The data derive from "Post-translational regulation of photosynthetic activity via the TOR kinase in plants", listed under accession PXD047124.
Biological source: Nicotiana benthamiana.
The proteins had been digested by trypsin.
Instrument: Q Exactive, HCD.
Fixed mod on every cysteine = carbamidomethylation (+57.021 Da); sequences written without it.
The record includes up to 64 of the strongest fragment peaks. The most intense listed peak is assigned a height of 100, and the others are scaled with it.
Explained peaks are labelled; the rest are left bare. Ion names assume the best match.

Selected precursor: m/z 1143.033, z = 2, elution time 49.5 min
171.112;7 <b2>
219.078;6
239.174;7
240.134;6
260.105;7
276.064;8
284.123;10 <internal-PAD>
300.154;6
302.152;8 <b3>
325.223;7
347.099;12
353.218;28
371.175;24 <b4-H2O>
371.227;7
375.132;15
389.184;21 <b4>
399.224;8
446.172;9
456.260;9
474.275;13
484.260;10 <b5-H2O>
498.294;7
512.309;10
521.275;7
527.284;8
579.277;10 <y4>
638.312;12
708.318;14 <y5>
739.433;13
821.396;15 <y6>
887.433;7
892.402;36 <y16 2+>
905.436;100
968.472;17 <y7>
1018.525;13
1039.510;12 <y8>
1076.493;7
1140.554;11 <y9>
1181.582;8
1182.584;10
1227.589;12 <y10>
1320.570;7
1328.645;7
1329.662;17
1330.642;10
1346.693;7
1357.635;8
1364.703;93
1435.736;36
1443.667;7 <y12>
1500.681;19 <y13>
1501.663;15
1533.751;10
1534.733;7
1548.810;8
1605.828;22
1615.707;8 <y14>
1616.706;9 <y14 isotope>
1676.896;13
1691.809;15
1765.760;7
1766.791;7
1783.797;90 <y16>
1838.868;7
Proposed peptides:
#1 GLMSLPADGSESTAFIEDW[+31.9898]VK (probable, 85%)
Modifications: dioxidation on W19
Formula: C100H153N23O36S
Calculated monoisotopic mass: 2284.0569 Da
Cleavages seen: 14 of 20
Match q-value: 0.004
Order taken from the database: G1-L2, P6-A7, S10-E11, D18-K21